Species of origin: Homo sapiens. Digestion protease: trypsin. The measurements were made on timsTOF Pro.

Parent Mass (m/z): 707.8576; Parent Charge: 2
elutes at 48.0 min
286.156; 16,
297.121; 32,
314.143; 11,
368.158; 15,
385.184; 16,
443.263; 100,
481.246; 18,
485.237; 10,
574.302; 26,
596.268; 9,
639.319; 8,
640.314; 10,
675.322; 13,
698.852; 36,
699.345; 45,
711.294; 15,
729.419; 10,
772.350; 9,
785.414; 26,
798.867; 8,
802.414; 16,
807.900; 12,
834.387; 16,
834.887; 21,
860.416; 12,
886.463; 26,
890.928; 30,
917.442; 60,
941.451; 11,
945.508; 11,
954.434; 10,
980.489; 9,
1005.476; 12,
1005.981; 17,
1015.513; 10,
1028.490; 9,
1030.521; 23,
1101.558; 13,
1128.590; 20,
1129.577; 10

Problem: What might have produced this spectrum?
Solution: QGQAIDDLMPAQK 99%

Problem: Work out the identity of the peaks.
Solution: 286.156 [a3], 297.121 [b3-NH3], 314.143 [b3], 368.158 [b4-NH3], 385.184 [b4], 443.263 [y4], 481.246 [b5-NH3], 574.302 [y5], 596.268 [b6-NH3], 698.852 [prec-H2O²⁺], 699.345 [prec-NH3²⁺], 711.294 [b7-NH3], 802.414 [y7], 917.442 [y8], 954.434 [b9-H2O], 1030.521 [y9], 1101.558 [y10]

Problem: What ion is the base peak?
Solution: The signal at m/z 443.263 is annotated y4: the last 4 residues (PAQK), charge 1+.

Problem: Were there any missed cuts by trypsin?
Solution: There are none.

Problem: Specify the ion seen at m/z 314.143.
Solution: m/z 314.143 is due to b3, that is, the first 3 residues (QGQ), charge 1+.